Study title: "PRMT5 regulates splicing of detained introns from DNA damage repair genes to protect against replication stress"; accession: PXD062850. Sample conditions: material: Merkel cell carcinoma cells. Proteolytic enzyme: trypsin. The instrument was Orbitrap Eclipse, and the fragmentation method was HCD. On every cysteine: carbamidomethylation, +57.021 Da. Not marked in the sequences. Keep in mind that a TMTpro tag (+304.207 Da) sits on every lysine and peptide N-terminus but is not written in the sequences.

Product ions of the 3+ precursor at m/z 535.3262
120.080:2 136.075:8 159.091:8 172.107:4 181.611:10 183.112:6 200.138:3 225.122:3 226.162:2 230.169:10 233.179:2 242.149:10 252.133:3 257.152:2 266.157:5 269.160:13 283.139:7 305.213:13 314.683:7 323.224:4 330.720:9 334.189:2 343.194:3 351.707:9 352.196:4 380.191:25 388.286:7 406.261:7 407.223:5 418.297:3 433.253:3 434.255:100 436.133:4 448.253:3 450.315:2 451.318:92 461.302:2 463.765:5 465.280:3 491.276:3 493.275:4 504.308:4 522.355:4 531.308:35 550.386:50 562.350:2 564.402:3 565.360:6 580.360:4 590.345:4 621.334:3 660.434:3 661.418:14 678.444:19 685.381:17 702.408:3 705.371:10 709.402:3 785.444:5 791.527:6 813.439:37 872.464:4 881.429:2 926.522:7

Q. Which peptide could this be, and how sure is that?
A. EPPGQLQVK (very high)

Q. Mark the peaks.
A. 226.162 [y(1)++], 242.149 [int. QL], 252.133 [int. PPG], 283.139 [int. PGQ], 305.213 [intact tag], 380.191 [int. PPGQ], 406.261 [a(1)], 434.255 [b(1)], 451.318 [y(1)], 493.275 [int. PPGQL], 531.308 [b(2)], 550.386 [y(2)], 621.334 [int. PPGQLQ], 660.434 [y(3)-H2O], 661.418 [y(3)-NH3], 678.444 [y(3)], 685.381 [b(4)], 785.444 [a(5)], 791.527 [y(4)], 813.439 [b(5)], 926.522 [b(6)]

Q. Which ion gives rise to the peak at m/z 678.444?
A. The signal at m/z 678.444 corresponds to y(3), namely the last 3 residues (QVK), charge 1+.

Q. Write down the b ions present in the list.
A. b1, b2, b4, b5 and b6.

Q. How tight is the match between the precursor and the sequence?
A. The m/z should be 535.3270 in theory, so the error is -1.4 ppm.